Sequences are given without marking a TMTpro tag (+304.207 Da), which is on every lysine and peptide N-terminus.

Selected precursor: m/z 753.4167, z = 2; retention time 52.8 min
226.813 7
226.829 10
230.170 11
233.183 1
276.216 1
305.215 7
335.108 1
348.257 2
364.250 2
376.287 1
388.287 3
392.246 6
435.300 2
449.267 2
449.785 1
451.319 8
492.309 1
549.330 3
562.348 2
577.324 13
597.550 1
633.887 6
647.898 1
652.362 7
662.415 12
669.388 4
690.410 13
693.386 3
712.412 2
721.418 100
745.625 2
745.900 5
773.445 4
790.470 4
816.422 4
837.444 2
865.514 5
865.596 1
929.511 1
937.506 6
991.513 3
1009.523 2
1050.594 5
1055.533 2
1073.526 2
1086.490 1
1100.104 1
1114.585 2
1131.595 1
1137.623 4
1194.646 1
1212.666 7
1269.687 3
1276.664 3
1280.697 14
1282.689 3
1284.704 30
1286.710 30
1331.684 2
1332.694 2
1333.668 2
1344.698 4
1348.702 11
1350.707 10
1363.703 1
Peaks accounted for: 451.319 -> y1 +K | 669.388 -> y2 +W[Dioxidation] | 816.422 -> y3 +M[Oxidation] | 929.511 -> y4 +I | 1114.585 -> y6 +GQ | 392.246 -> b1 +S | 449.267 -> b2 +G | 577.324 -> b3 +Q | 690.410 -> b4 +I | 837.444 -> b5 +M[Oxidation] | 652.362 -> y2-NH3 | 865.514 -> y4-CH4SO | 1050.594 -> y6-CH4SO | 773.445 -> b5-CH4SO | 991.513 -> b6-CH4SO | 364.250 -> a1 | 549.330 -> a3 | 662.415 -> a4 | 721.418 -> parent-CH4SO++ | 305.215 -> whole tag
Best hit: SGQIM[Oxidation]W[Dioxidation]K [high, 90%]
Elemental formula: C54[13C]14H110N12[15N]4O19S | Monoisotopic mass: 1504.8205 Da | Measured neutral mass: 1504.819 Da

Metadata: Protein digestion was performed with trypsin. Spectrometer: Orbitrap Fusion Lumos.